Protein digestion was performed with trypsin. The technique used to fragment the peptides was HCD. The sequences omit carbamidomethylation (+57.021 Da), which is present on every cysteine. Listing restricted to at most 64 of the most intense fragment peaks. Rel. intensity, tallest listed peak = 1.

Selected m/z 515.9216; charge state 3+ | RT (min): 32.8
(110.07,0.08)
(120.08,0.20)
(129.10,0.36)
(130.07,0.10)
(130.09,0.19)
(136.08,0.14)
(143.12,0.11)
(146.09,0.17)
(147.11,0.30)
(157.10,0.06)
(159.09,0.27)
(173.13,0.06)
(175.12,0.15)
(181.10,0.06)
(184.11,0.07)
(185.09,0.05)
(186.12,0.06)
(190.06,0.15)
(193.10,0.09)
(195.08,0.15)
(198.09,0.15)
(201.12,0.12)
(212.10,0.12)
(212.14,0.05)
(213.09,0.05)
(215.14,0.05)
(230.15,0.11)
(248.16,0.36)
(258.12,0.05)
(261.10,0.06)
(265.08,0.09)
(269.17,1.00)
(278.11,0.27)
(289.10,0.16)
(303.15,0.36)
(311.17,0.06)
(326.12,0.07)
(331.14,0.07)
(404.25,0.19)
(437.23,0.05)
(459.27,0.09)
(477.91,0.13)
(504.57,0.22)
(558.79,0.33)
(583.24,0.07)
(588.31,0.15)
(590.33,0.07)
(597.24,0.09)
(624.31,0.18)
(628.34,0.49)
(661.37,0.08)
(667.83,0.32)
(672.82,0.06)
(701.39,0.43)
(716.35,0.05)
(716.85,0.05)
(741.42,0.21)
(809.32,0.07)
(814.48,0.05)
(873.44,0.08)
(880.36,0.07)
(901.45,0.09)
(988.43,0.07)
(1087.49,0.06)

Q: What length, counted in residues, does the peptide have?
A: Residues: 14.

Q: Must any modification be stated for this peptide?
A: No, none.

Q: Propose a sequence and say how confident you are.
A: NPSMSRPDAWGVTK [secure, 99%]

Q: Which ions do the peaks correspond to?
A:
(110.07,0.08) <unknown>
(120.08,0.20) <unknown>
(129.10,0.36) <y1-H2O>
(130.07,0.10) <unknown>
(130.09,0.19) <y1-NH3>
(136.08,0.14) <unknown>
(143.12,0.11) <unknown>
(146.09,0.17) <unknown>
(147.11,0.30) <y1>
(157.10,0.06) <unknown>
(159.09,0.27) <Imm-W>
(173.13,0.06) <unknown>
(175.12,0.15) <unknown>
(181.10,0.06) <unknown>
(184.11,0.07) <a2>
(185.09,0.05) <unknown>
(186.12,0.06) <unknown>
(190.06,0.15) <unknown>
(193.10,0.09) <unknown>
(195.08,0.15) <b2-NH3>
(198.09,0.15) <unknown>
(201.12,0.12) <unknown>
(212.10,0.12) <b2>
(212.14,0.05) <unknown>
(213.09,0.05) <unknown>
(215.14,0.05) <unknown>
(230.15,0.11) <y2-H2O>
(248.16,0.36) <y2>
(258.12,0.05) <unknown>
(261.10,0.06) <unknown>
(265.08,0.09) <unknown>
(269.17,1.00) <unknown>
(278.11,0.27) <unknown>
(289.10,0.16) <unknown>
(303.15,0.36) <unknown>
(311.17,0.06) <unknown>
(326.12,0.07) <unknown>
(331.14,0.07) <unknown>
(404.25,0.19) <y4>
(437.23,0.05) <y8++>
(459.27,0.09) <unknown>
(477.91,0.13) <y13+++>
(504.57,0.22) <unknown>
(558.79,0.33) <y10++>
(583.24,0.07) <unknown>
(588.31,0.15) <unknown>
(590.33,0.07) <y5>
(597.24,0.09) <unknown>
(624.31,0.18) <y11++>
(628.34,0.49) <unknown>
(661.37,0.08) <y6>
(667.83,0.32) <y12++>
(672.82,0.06) <unknown>
(701.39,0.43) <unknown>
(716.35,0.05) <y13++>
(716.85,0.05) <y13++ iso1>
(741.42,0.21) <unknown>
(809.32,0.07) <unknown>
(814.48,0.05) <unknown>
(873.44,0.08) <y8>
(880.36,0.07) <unknown>
(901.45,0.09) <unknown>
(988.43,0.07) <unknown>
(1087.49,0.06) <unknown>